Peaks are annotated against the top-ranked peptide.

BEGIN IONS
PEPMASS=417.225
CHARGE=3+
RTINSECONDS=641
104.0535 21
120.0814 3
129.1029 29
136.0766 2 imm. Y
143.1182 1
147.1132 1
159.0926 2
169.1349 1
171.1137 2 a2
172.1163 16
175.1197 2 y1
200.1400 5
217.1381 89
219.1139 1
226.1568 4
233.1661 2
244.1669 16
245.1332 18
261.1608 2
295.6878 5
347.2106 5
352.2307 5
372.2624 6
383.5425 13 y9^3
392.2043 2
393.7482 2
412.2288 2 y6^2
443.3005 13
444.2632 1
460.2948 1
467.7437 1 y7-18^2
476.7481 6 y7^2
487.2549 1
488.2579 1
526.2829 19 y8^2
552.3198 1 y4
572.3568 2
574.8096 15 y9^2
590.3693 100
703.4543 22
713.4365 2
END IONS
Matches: {"TPVERDTLYR": 0.90}
Modified residues: none
Formula: C54H88N16O18
Backbone bonds with an ion: 6 of 9
Organism: Acididesulfobacillus acetoxydans
Stretches of unproven order: R5-D6, T7-Y9

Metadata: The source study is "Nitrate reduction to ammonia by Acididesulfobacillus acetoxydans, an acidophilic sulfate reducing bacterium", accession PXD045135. The sample was obtained from Acididesulfobacillus acetoxydans. Recorded for this sample: strain: DSM 29876; material: cells; medium: anoxic basal medium with glycerol and yeast extract; time: mid-exponential phase; treatment: sulfate as electron acceptor (20 mM sulfate). Digestion protease: trypsin. Instrument and fragmentation method: Orbitrap Exploris 480, HCD.